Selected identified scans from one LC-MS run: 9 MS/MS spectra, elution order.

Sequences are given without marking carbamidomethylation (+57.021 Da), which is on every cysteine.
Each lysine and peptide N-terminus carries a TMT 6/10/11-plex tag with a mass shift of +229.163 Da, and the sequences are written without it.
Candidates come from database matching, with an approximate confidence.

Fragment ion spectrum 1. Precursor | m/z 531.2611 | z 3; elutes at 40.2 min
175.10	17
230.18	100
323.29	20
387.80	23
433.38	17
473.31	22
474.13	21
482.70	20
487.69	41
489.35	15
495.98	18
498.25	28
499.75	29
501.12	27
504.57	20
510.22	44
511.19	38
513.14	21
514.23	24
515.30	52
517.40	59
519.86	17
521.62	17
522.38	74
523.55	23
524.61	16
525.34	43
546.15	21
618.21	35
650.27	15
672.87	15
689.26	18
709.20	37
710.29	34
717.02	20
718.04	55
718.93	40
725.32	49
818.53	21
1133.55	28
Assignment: MQEAEEADQRR (very high)
Molecular formula: C60[13C]4H107N20[15N]O24S | Precursor mass error: -0.5 ppm | Explained intensity: 36% | Protein: Calpain-type cysteine protease ADL1 (PAPYR_1126, A0ABQ8V085) | Position in protein: 1313-1323 | Precursor neutral mass: 1590.761 Da | Residues the ladder does not order: M1-Q2, Q9-R10
Assignments: [(230.18, "y3++"), (510.22, "b7++"), (525.34, "precursor-H2O+++"), (487.69, "y8++"), (709.20, "b10++"), (618.21, "b3"), (1133.55, "b8"), (387.80, "y6++"), (818.53, "b5"), (323.29, "y5++"), (689.26, "b4"), (175.10, "y1"), (489.35, "b2")]

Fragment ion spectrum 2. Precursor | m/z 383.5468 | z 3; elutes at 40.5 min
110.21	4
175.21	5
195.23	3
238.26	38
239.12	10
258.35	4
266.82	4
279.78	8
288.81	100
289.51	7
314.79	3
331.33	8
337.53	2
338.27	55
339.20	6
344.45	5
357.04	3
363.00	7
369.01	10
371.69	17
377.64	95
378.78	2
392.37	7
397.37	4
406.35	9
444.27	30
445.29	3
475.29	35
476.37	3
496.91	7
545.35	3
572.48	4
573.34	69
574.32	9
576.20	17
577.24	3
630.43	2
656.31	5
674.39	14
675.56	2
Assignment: TLETHYR (very high)
Molecular formula: C48[13C]4H82N13[15N]O15 | Precursor mass error: -0.3 ppm | Explained intensity: 82% | Protein: pyruvate, phosphate dikinase (PAPYR_9710, A0ABQ8UCJ7) | Position in protein: 328-334 | Precursor neutral mass: 1147.619 Da | Residues the ladder does not order: none
Assignments: [(288.81, "y4++"), (377.64, "precursor-H2O+++"), (573.34, "b3"), (338.27, "y2"), (238.26, "y3++"), (475.29, "y3"), (444.27, "b2"), (576.20, "y4"), (674.39, "b4"), (574.32, "b3 iso1"), (406.35, "b5++"), (279.78, "y4-H2O++"), (331.33, "b1"), (175.21, "y1"), (110.21, "Imm-H"), (476.37, "y3 iso1"), (545.35, "a3"), (445.29, "b2 iso1"), (577.24, "y4 iso1"), (675.56, "b4 iso1")]

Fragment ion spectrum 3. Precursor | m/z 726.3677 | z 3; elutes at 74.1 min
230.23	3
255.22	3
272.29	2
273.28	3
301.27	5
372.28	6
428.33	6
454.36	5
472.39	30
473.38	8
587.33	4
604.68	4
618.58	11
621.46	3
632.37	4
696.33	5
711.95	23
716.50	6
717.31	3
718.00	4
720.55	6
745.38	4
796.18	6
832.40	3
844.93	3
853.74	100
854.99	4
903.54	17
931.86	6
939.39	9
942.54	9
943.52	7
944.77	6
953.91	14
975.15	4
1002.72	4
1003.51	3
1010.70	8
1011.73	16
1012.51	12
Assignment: AAPYLSSCRPEEDVTPR (very high)
Molecular formula: C90[13C]4H150N25[15N]O31S | Precursor mass error: +1.2 ppm | Explained intensity: 62% | Protein: F-box domain-containing protein (PAPYR_3678, A0ABQ8URD8) | Position in protein: 125-141 | Precursor neutral mass: 2176.081 Da | Residues the ladder does not order: P3-Y4, S7-R9, P10-E11, V14-T15, P16-R17
Assignments: [(853.74, "b13++"), (472.39, "y4"), (953.91, "b15++"), (618.58, "b9++"), (939.39, "y16++"), (942.54, "y8"), (473.38, "y4 iso1"), (796.18, "b12++"), (372.28, "b2"), (716.50, "y6"), (454.36, "y4-H2O"), (301.27, "b1"), (632.37, "b4"), (587.33, "y5"), (745.38, "b5"), (832.40, "b6"), (255.22, "y2-NH3"), (717.31, "y6 iso1"), (273.28, "a1"), (272.29, "y2")]

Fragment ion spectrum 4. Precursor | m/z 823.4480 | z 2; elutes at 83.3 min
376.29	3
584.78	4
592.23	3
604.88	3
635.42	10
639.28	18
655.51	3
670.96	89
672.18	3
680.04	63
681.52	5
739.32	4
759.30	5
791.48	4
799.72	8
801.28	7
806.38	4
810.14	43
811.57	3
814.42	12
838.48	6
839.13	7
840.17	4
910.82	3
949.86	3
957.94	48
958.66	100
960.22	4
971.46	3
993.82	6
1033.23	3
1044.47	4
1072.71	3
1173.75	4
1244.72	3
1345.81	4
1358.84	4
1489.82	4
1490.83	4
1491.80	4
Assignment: ATATTMTFSEK (high)
Molecular formula: C66[13C]8H122N14[15N]2O23S | Precursor mass error: +1.0 ppm | Explained intensity: 8% | Protein: Nascent polypeptide-associated complex subunit alpha-like UBA domain-containing protein (PAPYR_12825, A0ABQ8U4Z5) | Position in protein: 4-14 | Precursor neutral mass: 1644.881 Da | Residues the ladder does not order: S9-E10
Assignments: [(814.42, "precursor-H2O++"), (739.32, "y4"), (806.38, "b6"), (1345.81, "y10"), (1173.75, "y8"), (1072.71, "y7"), (1244.72, "y9"), (376.29, "y1"), (971.46, "y6"), (592.23, "y3")]

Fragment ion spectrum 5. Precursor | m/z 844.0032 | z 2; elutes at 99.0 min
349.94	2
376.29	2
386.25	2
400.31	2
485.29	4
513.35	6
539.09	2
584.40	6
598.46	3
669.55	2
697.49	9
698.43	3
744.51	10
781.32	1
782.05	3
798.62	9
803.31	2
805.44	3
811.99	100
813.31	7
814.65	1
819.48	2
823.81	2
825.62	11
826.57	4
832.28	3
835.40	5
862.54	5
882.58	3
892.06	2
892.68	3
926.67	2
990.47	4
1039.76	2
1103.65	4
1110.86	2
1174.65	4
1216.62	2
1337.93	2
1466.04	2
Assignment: GLLAIQGPNAM[+15.9949]K (very high)
Molecular formula: C69[13C]8H133N17[15N]2O20S | Precursor mass error: +0.9 ppm | Explained intensity: 30% | Precursor neutral mass: 1685.992 Da | Residues the ladder does not order: G1-L2, P8-M11
Assignments: [(825.62, "b6"), (697.49, "b5"), (584.40, "b4"), (513.35, "b3"), (862.54, "y6"), (485.29, "a3"), (1174.65, "y9"), (826.57, "b6 iso1"), (1103.65, "y8"), (990.47, "y7"), (698.43, "b5 iso1"), (882.58, "b7"), (805.44, "y5"), (376.29, "y1"), (400.31, "b2"), (669.55, "a5")]

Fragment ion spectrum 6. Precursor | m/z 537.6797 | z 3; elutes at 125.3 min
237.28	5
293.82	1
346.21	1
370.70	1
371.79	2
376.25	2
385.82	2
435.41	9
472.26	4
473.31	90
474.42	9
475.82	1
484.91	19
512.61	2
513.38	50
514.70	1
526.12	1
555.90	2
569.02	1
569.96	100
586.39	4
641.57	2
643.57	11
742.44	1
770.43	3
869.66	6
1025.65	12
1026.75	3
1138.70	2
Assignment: QLDIAVVGIPK (very high)
Molecular formula: C69[13C]8H133N15[15N]2O19 | Precursor mass error: -0.0 ppm | Explained intensity: 92% | Protein: Pyrophosphate:fructose 6-phosphate phosphotransferase (PAPYR_7759, A0ABQ8UHM6) | Position in protein: 260-270 | Precursor neutral mass: 1610.017 Da | Residues the ladder does not order: Q1-A5, G8-I9
Assignments: [(569.96, "b9++"), (473.31, "y2"), (513.38, "y8++ or b8++"), (484.91, "b7++"), (1025.65, "y8 or b8"), (643.57, "y4"), (474.42, "y2 iso1"), (435.41, "b6++"), (869.66, "b6"), (237.28, "y2++"), (770.43, "b5"), (376.25, "y1"), (1138.70, "b9")]

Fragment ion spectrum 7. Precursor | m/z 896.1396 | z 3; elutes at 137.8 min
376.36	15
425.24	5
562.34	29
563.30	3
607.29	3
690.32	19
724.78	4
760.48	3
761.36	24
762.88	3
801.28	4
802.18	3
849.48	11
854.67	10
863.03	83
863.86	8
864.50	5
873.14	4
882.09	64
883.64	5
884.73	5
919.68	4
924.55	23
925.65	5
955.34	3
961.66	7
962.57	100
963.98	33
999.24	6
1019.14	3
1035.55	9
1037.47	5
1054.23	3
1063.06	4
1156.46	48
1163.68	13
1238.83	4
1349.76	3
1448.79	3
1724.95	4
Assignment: VYDNQIPGGQFSNLYAQWK (very high)
Molecular formula: C119[13C]8H186N28[15N]2O34 | Precursor mass error: +0.5 ppm | Explained intensity: 86% | Protein: acetyl-CoA carboxytransferase (PAPYR_5624, A0ABQ8UHD7) | Position in protein: 1004-1022 | Precursor neutral mass: 2685.397 Da | Residues the ladder does not order: V1-D3, N4-Q5, P7-F11, S12-N13
Assignments: [(962.57, "b6"), (863.03, "y13++"), (882.09, "b14++"), (1156.46, "b18++"), (963.98, "b15++"), (562.34, "y2"), (761.36, "y4"), (924.55, "y5"), (690.32, "y3"), (376.36, "y1"), (849.48, "b5"), (999.24, "b16++"), (1037.47, "y6"), (425.24, "b5++"), (925.65, "y5 iso1"), (724.78, "b11++"), (1724.95, "y13"), (919.68, "y14++"), (873.14, "b14-H2O++"), (1063.06, "b17++"), (1238.83, "y8"), (607.29, "b3"), (563.30, "y2 iso1"), (1054.23, "b17-H2O++"), (1448.79, "b11")]

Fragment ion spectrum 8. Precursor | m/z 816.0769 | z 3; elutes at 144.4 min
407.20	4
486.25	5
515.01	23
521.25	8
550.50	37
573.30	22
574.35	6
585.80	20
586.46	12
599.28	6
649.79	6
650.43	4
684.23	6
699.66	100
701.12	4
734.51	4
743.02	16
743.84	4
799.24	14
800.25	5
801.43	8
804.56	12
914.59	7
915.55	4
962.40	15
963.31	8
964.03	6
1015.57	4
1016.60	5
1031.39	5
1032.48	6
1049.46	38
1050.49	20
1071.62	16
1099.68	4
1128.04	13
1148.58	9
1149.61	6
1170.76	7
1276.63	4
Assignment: MVIPMLGGAAQVSYDYNTMR (very high)
Molecular formula: C104[13C]4H173N26[15N]O31S3 | Precursor mass error: +1.3 ppm | Explained intensity: 84% | Protein: Dolichyl-diphosphooligosaccharide--protein glycosyltransferase subunit 1 (PAPYR_1777, A0ABQ8UTC9) | Position in protein: 452-471 | Precursor neutral mass: 2445.209 Da | Residues the ladder does not order: M1-I3, P4-M5, T18-R20
Assignments: [(699.66, "b12++"), (1049.46, "y8"), (550.50, "b9++"), (515.01, "b8++"), (573.30, "b3"), (1050.49, "y8 iso1"), (585.80, "b10++"), (743.02, "b13++"), (962.40, "y7"), (799.24, "y6"), (1128.04, "b19-H2O++ or b19-NH3++"), (1148.58, "y9"), (801.43, "b5"), (521.25, "y4"), (963.31, "y7 iso1"), (914.59, "b6"), (1170.76, "b10"), (574.35, "b3 iso1"), (684.23, "y5"), (649.79, "b11++"), (1149.61, "y9 iso1"), (1032.48, "y8-NH3"), (1031.39, "y8-H2O"), (800.25, "y6 iso1"), (407.20, "y3"), (1099.68, "b9"), (1276.63, "y10"), (915.55, "b6 iso1")]

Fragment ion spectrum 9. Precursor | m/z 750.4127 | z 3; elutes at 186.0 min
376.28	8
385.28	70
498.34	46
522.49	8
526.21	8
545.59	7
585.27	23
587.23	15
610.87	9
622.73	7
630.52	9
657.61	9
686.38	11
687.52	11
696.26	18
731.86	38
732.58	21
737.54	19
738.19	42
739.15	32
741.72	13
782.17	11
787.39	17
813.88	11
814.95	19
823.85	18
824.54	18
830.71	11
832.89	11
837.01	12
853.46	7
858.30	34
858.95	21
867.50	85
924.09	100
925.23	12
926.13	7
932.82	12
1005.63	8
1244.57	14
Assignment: VWDLMGLEAFATTSLPLR (very high)
Molecular formula: C101[13C]4H166N23[15N]O28S | Precursor mass error: +1.5 ppm | Explained intensity: 66% | Protein: DNA double-strand break repair Rad50 ATPase (PAPYR_5885, A0ABQ8UKV2) | Position in protein: 10727-10744 | Precursor neutral mass: 2248.216 Da | Residues the ladder does not order: V1-D3, L4-A9, P16-R18
Assignments: [(924.09, "b15-H2O++"), (867.50, "b14-H2O++ or y16++"), (385.28, "y3"), (498.34, "y4"), (731.86, "b11++"), (858.30, "y8"), (585.27, "y5"), (858.95, "y16-H2O++"), (696.26, "b10++"), (823.85, "b13-H2O++"), (787.39, "y7"), (1244.57, "b9"), (932.82, "b15++"), (687.52, "b10-H2O++"), (686.38, "y6"), (782.17, "b12++"), (832.89, "b13++"), (630.52, "b3"), (1005.63, "y9"), (622.73, "b9++")]

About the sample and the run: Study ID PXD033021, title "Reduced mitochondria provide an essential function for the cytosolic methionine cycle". The biological source of the sample is Paratrimastix pyriformis. Recorded for this sample: material: cells; tmt channels: differential centrifugation subcellular fractions (LOPIT). Proteins were cut into peptides with trypsin. Fragmentation: CID; instrument: Orbitrap Fusion. MS2 resolution: low (0.5 m/z tolerance).